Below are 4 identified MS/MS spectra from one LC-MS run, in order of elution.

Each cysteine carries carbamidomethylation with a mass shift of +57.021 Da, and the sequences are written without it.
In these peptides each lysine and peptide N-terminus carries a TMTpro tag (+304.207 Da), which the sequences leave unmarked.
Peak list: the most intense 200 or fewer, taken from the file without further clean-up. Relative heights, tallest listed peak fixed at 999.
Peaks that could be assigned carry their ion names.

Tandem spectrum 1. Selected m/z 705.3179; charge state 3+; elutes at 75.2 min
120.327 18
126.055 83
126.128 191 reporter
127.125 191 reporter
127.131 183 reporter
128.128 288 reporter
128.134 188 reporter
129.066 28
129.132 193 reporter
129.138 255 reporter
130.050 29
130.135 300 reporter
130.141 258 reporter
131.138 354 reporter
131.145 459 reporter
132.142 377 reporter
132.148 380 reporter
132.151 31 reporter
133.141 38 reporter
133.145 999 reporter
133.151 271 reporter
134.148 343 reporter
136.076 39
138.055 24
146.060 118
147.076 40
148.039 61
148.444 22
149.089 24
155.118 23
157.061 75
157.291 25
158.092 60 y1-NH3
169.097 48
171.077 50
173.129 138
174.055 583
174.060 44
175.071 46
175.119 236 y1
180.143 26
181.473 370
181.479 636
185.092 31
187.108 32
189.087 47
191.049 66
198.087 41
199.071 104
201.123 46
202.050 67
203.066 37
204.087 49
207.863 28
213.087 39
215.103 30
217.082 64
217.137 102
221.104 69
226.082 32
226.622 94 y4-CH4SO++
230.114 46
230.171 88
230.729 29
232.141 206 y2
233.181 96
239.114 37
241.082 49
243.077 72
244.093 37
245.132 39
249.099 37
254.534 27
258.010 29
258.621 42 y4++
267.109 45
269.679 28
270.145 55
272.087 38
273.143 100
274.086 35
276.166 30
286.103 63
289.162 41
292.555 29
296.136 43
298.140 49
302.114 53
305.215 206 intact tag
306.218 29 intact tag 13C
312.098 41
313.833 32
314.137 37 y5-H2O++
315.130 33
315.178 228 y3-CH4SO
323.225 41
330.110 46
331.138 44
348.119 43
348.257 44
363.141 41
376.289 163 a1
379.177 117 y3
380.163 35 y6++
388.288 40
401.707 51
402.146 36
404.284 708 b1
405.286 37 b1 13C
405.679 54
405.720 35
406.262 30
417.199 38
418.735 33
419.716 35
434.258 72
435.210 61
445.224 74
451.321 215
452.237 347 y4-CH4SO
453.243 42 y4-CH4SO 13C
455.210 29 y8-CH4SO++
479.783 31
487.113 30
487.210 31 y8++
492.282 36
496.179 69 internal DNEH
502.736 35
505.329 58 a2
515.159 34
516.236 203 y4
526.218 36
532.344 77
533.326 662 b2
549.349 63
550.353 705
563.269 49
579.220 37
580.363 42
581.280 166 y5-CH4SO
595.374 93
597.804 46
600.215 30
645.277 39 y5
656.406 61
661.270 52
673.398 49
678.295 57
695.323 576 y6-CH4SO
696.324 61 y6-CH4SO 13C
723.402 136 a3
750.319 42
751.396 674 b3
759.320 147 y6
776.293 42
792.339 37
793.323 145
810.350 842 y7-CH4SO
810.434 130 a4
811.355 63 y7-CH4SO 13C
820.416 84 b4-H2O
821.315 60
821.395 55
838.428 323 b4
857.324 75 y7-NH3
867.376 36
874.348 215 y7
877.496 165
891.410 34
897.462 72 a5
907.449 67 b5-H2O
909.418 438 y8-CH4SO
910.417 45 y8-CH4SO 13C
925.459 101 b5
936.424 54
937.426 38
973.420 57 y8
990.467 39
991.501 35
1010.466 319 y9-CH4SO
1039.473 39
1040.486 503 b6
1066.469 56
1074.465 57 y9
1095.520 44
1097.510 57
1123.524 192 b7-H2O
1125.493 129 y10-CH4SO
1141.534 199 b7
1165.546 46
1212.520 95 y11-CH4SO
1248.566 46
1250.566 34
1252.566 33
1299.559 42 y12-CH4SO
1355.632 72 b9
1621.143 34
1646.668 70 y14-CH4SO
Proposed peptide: VEW[Dioxidation]SSDTVDNEHM[Oxidation]GR
ID confidence: highly likely

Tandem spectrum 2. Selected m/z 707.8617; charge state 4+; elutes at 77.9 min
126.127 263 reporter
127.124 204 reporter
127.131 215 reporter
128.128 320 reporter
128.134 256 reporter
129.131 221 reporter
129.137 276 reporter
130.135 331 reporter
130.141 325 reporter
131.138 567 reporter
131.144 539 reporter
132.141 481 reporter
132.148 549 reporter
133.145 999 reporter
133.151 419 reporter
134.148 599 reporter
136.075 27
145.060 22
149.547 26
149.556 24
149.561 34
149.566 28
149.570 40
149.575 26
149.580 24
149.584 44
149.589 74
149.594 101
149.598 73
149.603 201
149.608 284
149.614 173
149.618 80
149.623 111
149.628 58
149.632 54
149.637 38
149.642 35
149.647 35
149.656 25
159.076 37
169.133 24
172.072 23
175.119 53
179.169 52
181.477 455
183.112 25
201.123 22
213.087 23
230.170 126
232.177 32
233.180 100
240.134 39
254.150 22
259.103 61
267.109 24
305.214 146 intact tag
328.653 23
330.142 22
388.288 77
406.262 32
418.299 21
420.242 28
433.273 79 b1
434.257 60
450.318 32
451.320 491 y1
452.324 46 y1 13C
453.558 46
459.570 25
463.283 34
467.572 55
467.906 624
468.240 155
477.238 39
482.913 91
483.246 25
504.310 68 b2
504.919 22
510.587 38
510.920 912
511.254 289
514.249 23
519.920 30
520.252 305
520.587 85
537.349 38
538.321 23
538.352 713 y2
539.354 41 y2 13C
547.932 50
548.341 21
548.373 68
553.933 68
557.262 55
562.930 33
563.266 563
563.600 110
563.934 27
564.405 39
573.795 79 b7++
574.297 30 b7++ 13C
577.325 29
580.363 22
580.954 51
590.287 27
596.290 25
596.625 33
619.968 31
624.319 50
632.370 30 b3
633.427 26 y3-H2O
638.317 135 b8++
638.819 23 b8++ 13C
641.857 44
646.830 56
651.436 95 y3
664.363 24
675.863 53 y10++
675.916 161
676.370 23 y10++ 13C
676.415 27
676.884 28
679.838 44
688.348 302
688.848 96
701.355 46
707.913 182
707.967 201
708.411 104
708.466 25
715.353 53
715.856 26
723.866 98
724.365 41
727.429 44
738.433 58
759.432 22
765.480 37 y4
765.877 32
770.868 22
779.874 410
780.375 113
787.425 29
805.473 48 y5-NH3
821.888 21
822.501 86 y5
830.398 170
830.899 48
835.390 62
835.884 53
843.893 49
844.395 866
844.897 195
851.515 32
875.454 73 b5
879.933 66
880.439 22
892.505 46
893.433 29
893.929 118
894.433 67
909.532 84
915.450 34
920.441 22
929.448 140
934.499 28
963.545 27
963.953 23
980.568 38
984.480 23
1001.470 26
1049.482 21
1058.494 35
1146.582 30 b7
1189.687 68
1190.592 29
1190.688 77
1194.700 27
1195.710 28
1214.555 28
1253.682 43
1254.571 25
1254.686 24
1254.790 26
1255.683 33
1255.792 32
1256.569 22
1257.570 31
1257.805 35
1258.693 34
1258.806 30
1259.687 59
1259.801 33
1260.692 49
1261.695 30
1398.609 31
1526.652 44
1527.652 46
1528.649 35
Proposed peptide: QAQQDRDEMADEVANGNLSK with an M+1 precursor
ID confidence: almost certain

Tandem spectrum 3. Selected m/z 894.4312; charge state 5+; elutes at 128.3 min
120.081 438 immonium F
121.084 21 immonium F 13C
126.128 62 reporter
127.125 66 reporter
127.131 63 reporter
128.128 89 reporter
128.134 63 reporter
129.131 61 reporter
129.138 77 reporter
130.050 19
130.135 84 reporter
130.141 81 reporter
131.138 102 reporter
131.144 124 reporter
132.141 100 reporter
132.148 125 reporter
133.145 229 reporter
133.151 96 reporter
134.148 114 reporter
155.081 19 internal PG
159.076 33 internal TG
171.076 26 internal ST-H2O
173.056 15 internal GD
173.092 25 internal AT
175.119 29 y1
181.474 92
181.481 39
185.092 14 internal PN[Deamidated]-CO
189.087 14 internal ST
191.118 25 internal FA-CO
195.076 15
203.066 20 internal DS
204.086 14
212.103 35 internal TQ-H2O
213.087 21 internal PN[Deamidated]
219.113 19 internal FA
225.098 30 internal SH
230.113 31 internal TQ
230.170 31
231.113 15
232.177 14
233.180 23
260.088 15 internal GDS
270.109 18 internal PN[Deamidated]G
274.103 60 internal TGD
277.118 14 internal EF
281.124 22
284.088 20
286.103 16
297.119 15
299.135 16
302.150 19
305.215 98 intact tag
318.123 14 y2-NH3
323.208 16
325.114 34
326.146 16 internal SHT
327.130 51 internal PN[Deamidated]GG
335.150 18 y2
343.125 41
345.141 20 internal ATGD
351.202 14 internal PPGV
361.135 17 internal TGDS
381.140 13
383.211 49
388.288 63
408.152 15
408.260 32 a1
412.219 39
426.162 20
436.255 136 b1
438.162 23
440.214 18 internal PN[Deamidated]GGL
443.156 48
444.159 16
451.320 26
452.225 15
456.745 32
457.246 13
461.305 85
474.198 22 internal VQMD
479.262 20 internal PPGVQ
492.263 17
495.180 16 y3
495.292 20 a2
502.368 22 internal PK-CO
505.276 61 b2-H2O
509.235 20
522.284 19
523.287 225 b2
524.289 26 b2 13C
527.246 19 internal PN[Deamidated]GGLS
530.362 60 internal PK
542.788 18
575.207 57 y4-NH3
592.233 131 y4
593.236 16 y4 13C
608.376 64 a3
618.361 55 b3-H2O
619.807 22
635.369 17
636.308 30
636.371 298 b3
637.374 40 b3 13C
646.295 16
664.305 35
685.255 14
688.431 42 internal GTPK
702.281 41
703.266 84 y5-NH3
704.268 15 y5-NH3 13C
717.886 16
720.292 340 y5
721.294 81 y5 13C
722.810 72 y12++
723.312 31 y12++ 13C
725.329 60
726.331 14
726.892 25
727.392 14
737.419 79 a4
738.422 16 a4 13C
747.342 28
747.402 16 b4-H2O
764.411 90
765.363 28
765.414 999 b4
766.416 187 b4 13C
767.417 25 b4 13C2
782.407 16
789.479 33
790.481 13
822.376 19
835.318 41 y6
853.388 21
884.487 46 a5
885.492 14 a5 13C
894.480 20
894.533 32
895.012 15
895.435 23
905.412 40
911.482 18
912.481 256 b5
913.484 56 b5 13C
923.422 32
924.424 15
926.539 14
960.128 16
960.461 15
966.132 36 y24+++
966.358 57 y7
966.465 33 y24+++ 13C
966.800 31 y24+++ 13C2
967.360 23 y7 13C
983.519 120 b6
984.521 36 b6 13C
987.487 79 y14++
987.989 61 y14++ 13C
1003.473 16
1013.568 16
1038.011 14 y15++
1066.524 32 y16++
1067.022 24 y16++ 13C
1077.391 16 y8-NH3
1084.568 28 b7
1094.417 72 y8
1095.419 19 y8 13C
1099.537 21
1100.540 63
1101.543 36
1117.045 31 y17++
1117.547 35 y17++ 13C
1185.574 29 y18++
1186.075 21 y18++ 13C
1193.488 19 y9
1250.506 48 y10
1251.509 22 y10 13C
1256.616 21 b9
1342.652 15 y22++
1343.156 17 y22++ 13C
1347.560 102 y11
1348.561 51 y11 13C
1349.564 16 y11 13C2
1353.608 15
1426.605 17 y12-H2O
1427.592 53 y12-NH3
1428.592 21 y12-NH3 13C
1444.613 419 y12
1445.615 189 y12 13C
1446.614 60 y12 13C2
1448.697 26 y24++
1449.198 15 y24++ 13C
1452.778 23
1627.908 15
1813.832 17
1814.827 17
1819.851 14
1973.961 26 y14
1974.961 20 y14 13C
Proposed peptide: MSLEFATGDSTQPN[Deamidated]GGLSHTGTPKPPGVQMDQPCCR
ID confidence: highly likely

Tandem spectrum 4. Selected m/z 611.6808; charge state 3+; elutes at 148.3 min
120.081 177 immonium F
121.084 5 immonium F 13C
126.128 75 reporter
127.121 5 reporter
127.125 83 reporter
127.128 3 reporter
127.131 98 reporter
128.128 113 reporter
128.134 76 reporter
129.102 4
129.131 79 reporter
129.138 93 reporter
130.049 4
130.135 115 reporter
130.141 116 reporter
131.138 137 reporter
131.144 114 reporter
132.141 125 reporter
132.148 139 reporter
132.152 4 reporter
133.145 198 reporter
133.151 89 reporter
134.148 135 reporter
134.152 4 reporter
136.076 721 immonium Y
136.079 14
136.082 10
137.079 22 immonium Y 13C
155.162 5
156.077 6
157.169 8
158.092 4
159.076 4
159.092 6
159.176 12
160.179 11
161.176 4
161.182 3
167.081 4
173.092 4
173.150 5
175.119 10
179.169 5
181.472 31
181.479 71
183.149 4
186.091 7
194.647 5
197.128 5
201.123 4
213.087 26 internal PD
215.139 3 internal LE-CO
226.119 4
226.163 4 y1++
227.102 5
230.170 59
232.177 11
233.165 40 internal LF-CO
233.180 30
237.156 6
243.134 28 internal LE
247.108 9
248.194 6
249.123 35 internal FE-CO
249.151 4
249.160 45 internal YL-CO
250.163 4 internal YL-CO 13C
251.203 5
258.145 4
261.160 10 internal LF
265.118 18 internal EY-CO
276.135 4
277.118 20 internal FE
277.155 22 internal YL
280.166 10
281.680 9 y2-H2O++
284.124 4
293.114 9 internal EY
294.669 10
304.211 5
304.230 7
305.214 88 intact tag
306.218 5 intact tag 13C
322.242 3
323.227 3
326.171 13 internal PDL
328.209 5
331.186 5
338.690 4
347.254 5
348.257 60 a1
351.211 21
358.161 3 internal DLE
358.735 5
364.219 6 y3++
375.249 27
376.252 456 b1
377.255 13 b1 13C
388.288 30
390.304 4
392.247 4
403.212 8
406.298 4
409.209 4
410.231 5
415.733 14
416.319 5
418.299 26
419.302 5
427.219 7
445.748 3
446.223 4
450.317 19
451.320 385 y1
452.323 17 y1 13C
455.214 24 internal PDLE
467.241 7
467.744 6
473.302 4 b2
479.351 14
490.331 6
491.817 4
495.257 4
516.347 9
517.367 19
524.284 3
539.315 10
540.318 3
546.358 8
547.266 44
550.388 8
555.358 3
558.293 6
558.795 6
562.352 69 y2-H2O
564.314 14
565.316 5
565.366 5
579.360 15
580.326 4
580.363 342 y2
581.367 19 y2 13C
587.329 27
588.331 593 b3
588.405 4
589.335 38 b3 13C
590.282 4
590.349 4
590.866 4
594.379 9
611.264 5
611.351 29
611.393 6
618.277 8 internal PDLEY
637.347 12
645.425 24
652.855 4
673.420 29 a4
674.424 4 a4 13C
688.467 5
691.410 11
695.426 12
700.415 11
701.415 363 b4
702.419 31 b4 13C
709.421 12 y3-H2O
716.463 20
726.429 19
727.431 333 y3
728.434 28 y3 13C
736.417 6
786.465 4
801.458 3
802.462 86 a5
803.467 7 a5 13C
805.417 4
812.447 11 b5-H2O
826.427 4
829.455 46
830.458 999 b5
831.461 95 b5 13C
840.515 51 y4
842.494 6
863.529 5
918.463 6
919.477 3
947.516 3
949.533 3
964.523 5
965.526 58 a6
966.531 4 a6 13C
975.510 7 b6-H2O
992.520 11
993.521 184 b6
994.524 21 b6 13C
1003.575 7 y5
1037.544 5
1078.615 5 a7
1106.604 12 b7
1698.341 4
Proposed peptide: APDLEYLFEK
ID confidence: almost certain

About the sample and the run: The study's record names Homo sapiens and Mus musculus. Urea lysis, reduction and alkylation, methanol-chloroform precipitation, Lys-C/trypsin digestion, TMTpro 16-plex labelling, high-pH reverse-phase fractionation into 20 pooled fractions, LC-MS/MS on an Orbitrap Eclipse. Conditions of this sample: run type: fraction series; material: hippocampus; tmt channels: wild type and Crbn knockout mice (4 each); fraction: 10. Protease for the digest: trypsin. Instrument and fragmentation method: Orbitrap Eclipse, HCD.